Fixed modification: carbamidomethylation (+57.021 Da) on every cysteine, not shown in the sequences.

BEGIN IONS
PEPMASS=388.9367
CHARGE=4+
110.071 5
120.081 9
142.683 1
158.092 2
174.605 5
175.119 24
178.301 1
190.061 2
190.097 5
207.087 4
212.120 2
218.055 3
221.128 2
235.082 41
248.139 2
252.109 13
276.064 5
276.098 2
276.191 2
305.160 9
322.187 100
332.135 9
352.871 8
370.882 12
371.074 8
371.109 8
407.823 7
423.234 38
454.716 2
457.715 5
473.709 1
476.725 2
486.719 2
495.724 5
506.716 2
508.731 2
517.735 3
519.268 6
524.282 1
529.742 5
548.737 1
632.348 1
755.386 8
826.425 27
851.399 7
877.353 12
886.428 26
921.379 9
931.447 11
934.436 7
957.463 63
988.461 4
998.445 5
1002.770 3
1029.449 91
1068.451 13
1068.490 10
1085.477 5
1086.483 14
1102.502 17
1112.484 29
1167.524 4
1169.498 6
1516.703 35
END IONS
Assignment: NHPGLLLMDTTFR + a calcium ion in place of two protons (+37.947 Da) (site open) (0.90)
Protein match: Pyruvate carboxylase, mitochondrial (PC, P11498)
Neutral mass: 1551.718 Da
Ion assignments:
* 110.071 = H immonium
* 120.081 = F immonium
* 158.092 = y1-17
* 175.119 = y1
* 212.120 = y3^2+
* 235.082 = b2-17
* 252.109 = b2
* 305.160 = y2-17
* 322.187 = y2
* 332.135 = b3-17
* 423.234 = y3
* 506.716 = b9-17^2+
* 508.731 = y8-18^2+
* 517.735 = y8^2+
* 519.268 = b5
* 524.282 = y4
* 632.348 = b6
* 921.379 = y7
* 1029.449 = b9
* 1112.484 = b10-18

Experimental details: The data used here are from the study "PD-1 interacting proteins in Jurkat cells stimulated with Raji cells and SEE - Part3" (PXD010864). In terms of species, the sample is from Homo sapiens. Experimental condition: strain: Jurkat T cells with Raji B cells; material: cell lysate; extract: Strep-Tactin affinity purification of PD-1 complexes. The enzyme used for digestion was trypsin. Tandem mass spectra were obtained on Orbitrap Fusion Lumos. Fragment m/z values are singly charged equivalents where a charge could be assigned, and as recorded otherwise.